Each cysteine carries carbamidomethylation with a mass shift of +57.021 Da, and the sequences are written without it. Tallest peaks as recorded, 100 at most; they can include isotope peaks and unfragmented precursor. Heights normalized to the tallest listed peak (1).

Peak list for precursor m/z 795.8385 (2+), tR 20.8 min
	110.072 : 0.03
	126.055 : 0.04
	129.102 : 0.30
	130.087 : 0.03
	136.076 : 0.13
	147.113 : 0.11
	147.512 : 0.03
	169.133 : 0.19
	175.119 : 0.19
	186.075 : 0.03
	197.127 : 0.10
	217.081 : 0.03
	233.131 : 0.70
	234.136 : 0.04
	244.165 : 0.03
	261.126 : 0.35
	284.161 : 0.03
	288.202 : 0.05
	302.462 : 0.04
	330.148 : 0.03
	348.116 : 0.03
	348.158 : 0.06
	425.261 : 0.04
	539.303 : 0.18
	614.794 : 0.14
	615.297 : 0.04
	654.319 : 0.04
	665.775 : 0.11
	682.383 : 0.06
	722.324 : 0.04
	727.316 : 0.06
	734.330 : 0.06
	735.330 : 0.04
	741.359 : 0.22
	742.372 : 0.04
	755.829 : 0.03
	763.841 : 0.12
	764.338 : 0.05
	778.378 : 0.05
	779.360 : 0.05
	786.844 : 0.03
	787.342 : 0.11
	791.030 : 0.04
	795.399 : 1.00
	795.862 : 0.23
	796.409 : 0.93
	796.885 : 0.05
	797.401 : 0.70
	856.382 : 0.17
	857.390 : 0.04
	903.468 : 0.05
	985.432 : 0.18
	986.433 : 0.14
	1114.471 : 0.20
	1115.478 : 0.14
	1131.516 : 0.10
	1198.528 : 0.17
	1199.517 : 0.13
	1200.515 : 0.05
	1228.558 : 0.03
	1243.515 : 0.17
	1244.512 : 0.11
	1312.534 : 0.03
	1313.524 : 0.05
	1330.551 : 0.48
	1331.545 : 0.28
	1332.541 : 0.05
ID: M(+15.99)LSEEEDSDNHLR
Reliability: very strong, 99%
Molecular formula: C62H99N19O28S
Calculated monoisotopic mass: 1589.6628 Da
Mass error: -0.2 ppm
Backbone bonds with an ion: 11 of 12
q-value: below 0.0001
Fragment annotation: [(110.07, "immonium H"), (175.12, "y1"), (197.13, "b2-64"), (217.08, "internal SE"), (233.13, "a2"), (234.14, "a2 13C"), (261.13, "b2"), (284.16, "b3-64"), (288.20, "y2"), (330.15, "b3-18"), (348.16, "b3"), (425.26, "y3"), (539.30, "y4"), (665.78, "y11(2+)"), (722.32, "y12(2+)"), (741.36, "y6"), (763.84, "precursor-64(2+)"), (764.34, "precursor-64(2+) 13C"), (856.38, "y7"), (857.39, "y7 13C"), (985.43, "y8"), (986.43, "y8 13C"), (1114.47, "y9"), (1115.48, "y9 13C"), (1243.52, "y10"), (1244.51, "y10 13C"), (1312.53, "y11-18"), (1313.52, "y11-17"), (1330.55, "y11"), (1331.55, "y11 13C"), (1332.54, "y11 13C2")]

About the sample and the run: Origin (species): Nasonia vitripennis. The digestion used trypsin. Mass spectrometer: Q Exactive HF.